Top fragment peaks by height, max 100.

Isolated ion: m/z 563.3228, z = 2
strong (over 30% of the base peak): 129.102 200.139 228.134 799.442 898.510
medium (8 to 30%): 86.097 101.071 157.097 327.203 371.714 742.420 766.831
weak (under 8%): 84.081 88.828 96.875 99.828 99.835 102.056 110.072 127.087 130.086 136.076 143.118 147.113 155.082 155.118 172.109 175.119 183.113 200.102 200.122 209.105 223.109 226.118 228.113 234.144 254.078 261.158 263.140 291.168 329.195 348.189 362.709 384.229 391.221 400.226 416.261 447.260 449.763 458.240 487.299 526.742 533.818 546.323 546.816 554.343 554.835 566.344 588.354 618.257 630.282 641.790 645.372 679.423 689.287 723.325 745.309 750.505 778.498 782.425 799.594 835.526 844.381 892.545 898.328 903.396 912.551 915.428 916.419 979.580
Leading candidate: [+57.0215]-AVVGPGTAVAAR
Chance of being right: 60%
Observed mass: 1124.631 Da
Peak labels: 175.119 [y1], 416.261 [y4], 487.299 [y5], 588.354 [y6], 645.372 [y7], 742.420 [y8], 371.714 [y8 2+], 799.442 [y9], 400.226 [y9 2+], 898.510 [y10], 449.763 [y10 2+], 228.134 [b2], 327.203 [b3], 384.229 [b4], 362.709 [y8-H2O 2+], 782.425 [y9-NH3], 391.221 [y9-H2O 2+], 979.580 [y11-H2O], 101.071 [a1], 200.139 [a2], 127.087 [int. GP-CO], 129.102 [int. VG-CO], 155.082 [int. GP], 157.097 [int. VG]

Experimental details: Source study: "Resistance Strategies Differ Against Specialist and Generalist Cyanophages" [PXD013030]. The sample: organism: Synechococcus; treatment: cyanophage infection. The peptides result from digestion with trypsin. Note that the data were acquired on Q Exactive with HCD fragmentation.